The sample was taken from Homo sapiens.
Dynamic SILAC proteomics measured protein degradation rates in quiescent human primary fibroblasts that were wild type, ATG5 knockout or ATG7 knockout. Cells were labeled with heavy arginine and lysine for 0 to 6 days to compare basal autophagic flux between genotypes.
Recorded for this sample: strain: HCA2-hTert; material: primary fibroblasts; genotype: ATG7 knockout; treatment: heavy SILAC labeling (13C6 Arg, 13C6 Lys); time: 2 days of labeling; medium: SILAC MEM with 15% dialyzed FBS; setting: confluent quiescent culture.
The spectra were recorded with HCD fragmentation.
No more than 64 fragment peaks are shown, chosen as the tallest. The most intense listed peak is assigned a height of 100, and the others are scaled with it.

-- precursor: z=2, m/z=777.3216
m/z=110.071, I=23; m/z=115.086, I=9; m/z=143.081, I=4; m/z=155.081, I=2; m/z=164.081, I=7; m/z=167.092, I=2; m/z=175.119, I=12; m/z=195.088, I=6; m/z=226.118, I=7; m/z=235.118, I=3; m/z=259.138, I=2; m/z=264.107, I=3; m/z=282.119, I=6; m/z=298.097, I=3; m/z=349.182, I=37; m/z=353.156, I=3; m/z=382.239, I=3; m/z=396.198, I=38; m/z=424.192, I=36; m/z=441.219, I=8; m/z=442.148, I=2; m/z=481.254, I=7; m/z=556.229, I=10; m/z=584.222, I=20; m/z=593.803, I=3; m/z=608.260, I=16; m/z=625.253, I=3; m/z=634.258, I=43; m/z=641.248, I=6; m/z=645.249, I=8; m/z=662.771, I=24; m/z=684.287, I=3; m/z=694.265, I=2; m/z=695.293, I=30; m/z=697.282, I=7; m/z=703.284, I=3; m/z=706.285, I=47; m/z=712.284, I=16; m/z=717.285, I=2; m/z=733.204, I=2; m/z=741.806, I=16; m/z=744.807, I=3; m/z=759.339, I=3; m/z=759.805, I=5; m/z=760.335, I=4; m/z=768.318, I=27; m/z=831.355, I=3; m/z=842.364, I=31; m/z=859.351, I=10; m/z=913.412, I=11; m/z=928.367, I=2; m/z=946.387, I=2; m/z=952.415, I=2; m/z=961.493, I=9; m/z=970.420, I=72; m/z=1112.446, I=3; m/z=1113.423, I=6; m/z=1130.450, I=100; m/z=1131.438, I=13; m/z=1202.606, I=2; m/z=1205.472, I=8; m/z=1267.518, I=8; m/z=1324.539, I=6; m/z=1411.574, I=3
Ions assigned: 175.119 (y1 +R), 349.182 (y3 +SS), 608.260 (y6 +GSD), 695.293 (y7 +S), 842.364 (y8 +F), 913.412 (y9 +A), 970.420 (y10 +G), 1130.450 (y11 +C[+57.0215]), 1267.518 (y12 +H), 634.258 (y12^2), 1324.539 (y13 +G), 662.771 (y13^2), 1411.574 (y14 +S), 706.285 (y14^2), 741.806 (y15^2 +A), 143.081 (b2 +AA), 424.192 (b5 +SGH), 584.222 (b6 +C[+57.0215]), 641.248 (b7 +G), 712.284 (b8 +A), 859.351 (b9 +F), 946.387 (b10 +S), 1205.472 (b13 +GSD), 952.415 (y10-H2O), 1112.446 (y11-H2O), 1113.423 (y11-NH3), 625.253 (y12-H2O^2), 697.282 (y14-H2O^2), 694.265 (b8-H2O), 928.367 (b10-H2O), 115.086 (a2), 396.198 (a5), 556.229 (a6), 684.287 (a8), 831.355 (a9), 768.318 (parent-H2O^2), 167.092 (internal-GH-CO), 195.088 (internal-GH), 264.107 (internal-SGH-H2O), 282.119 (internal-SGH), 298.097 (internal-HC[+57.0215]), 353.156 (internal-ASGH), 442.148 (internal-SGHC[+57.0215]), 110.071 (immonium H)
What it could be: {"AASGHC[+57.0215]GAFSGSDSSR": "near certain"}
Chemical formula: C60H92N22O25S
Precursor error: -2.5 ppm
Protein match: Constitutive coactivator of PPAR-gamma-like protein 1 (FAM120A, Q9NZB2)
Residues: 914-929
Precursor neutral mass: 1552.629 Da
Order taken from the database: G11-D13